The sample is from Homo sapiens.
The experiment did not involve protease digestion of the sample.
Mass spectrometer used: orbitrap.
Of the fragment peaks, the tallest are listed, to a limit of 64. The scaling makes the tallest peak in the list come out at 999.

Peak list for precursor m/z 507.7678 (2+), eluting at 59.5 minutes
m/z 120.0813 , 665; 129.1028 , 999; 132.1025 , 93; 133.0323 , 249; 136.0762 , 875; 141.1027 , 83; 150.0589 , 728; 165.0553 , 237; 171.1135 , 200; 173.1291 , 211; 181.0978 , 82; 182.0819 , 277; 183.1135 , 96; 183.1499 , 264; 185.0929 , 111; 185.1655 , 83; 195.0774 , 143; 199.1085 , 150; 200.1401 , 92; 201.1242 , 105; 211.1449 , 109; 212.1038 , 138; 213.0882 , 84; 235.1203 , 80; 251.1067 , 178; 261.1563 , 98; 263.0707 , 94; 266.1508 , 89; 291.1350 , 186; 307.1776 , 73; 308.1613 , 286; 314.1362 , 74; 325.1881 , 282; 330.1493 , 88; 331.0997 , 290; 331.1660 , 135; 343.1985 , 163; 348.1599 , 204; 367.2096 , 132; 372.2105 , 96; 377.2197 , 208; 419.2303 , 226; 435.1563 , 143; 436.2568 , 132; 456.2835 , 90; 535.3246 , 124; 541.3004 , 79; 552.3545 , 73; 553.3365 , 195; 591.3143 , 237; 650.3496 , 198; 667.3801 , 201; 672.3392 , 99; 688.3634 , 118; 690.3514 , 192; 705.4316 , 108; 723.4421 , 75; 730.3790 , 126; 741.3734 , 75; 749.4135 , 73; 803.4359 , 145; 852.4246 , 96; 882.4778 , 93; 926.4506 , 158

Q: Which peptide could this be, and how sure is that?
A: NPIKVDPTM
Posterior probability: 99%

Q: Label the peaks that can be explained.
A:
150.0589: y1+
308.1613: b3-NH3+
325.1881: b3+
348.1599: y3+
667.3801: b6+
650.3496: b6-NH3+
553.3365: internal PIKVD
690.3514: y6+
251.1067: y2+
343.1985: internal KVD
803.4359: y7+
195.0774: b2-NH3+
212.1038: b2+
436.2568: b4-NH3+
535.3246: b5-NH3+
672.3392: y6-H2O+
882.4778: y8-H2O+
456.2835: internal IKVD
330.1493: y3-H2O+
314.1362: internal DPT
307.1776: b3-H2O+
552.3545: b5+